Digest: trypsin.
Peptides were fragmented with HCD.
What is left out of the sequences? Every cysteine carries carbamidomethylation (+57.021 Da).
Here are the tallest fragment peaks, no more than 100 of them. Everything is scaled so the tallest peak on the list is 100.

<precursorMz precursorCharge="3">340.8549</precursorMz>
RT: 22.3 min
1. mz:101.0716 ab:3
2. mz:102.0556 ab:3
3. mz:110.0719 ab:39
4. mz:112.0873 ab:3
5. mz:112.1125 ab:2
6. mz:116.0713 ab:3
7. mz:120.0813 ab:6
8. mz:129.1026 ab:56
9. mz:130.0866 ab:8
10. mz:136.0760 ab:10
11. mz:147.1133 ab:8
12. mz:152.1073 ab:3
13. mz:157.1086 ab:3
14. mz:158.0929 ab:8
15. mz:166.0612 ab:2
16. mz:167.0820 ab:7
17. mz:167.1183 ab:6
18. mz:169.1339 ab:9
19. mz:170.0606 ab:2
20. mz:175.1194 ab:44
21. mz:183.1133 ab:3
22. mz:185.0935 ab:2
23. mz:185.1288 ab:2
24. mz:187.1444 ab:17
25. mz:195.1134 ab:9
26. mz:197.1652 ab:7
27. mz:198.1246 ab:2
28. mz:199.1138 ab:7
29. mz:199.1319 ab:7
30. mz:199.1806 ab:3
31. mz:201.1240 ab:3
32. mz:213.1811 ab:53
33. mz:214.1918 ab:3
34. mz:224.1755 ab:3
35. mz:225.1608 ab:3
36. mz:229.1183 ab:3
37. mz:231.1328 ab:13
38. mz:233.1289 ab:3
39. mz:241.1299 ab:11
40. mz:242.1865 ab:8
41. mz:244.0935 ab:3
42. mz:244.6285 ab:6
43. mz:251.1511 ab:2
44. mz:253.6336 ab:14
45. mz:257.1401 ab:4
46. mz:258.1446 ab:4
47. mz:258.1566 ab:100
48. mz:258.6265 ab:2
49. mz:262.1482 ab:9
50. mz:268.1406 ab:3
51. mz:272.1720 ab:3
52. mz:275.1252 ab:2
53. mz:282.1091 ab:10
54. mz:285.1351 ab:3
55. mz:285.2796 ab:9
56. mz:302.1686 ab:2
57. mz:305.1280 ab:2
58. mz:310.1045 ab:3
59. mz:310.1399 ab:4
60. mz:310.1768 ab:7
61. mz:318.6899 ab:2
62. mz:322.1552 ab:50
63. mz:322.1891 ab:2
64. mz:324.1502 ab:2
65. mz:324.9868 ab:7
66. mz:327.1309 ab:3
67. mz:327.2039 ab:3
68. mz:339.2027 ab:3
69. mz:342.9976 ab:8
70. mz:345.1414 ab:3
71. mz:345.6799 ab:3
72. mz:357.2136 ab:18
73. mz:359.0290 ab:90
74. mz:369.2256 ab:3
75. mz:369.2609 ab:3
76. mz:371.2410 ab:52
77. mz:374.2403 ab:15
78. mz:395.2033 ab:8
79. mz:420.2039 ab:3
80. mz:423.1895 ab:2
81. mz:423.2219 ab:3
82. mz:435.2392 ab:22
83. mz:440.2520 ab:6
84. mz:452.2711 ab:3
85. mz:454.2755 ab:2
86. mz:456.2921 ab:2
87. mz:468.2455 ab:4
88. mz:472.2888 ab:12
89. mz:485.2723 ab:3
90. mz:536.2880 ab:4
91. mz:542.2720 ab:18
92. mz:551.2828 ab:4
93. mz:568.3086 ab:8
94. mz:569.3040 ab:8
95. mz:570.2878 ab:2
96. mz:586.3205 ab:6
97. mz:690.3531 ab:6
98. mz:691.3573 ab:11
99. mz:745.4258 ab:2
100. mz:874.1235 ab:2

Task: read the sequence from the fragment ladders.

For the precursor at m/z 340.8549 in charge state 3+, the neutral mass is 1019.543 Da.

From the C-terminus, the y series, with water plus one proton (19.018) as its origin:
y1 175.1194: +156.1016 = R
y2 322.1552: +147.0358 = M(+15.99)
y3 435.2392: +113.0840 = L/I
y4 536.2880: +101.0488 = T
Whole peptide (MH+) minus the last y ion: 484.26 = an unassigned stretch

b series read N-terminus first; origin at a proton (1.007):
b2 242.1865: +241.1792 = a gap that could be K + L/I
b3 357.2136: +115.0271 = D
b4 485.2723: +128.0587 = Q
b5 586.3205: +101.0482 = T
MH+ minus water minus the last b ion: 416.22 = an unassigned stretch

Partial sequence: {241.1792}DQTLM(+15.99)R. L = Leu or Ile.

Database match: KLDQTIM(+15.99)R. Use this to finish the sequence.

241.1792 = KL (calculated 241.179)
Calculated mass 1019.543 Da; observed 1019.543 Da.

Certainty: 99%
Peak annotations:
- y2-CH4SO, 258.1566
- y3-CH4SO, 371.2410
- y2, 322.1552
- y1, 175.1194
- y3, 435.2392
- b3, 357.2136
- y4-CH4SO, 472.2888
- y1-NH3, 158.0929
- b5-H2O, 568.3086
- b2, 242.1865
- b5, 586.3205
- b4-NH3, 468.2455
- y4, 536.2880
- a2, 214.1918
- b4, 485.2723
- b2-NH3, 225.1608
- int. DQT-H2O, 327.1309
- y1-H2O, 157.1086
- int. DQT, 345.1414
- Imm-Q, 101.0716
- Imm-R-NH3, 112.0873
- b2-H2O, 224.1755
- b3-H2O, 339.2027
- y2-NH3, 305.1280